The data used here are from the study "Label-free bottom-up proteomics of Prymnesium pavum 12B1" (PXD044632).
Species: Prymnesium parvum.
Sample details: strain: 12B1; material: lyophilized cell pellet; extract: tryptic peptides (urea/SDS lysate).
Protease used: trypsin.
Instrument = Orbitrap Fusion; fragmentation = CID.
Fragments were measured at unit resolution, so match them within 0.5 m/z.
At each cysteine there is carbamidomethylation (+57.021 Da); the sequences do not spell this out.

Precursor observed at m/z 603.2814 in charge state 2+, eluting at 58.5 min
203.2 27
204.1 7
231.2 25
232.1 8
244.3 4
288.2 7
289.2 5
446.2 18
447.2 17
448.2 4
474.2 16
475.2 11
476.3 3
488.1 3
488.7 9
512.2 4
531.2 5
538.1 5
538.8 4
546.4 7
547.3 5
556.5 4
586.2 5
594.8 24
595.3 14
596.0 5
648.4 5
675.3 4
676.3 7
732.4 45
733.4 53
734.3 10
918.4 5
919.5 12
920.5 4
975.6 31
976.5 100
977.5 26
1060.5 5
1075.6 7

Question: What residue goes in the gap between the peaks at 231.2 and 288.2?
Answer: Spacing 57.0 -> glycine (G), residue mass 57.0.

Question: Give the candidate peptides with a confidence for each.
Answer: MVGWGEENGVK
Probability correct: 0.99

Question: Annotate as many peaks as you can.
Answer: 546.4 y_5, 675.3 y_6, 732.4 y_7, 918.4 y_8, 975.6 y_9, 488.7 y_9(2+), 231.2 b_2, 288.2 b_3, 474.2 b_4, 531.2 b_5, 203.2 a_2, 446.2 a_4

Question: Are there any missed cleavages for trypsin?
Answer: None.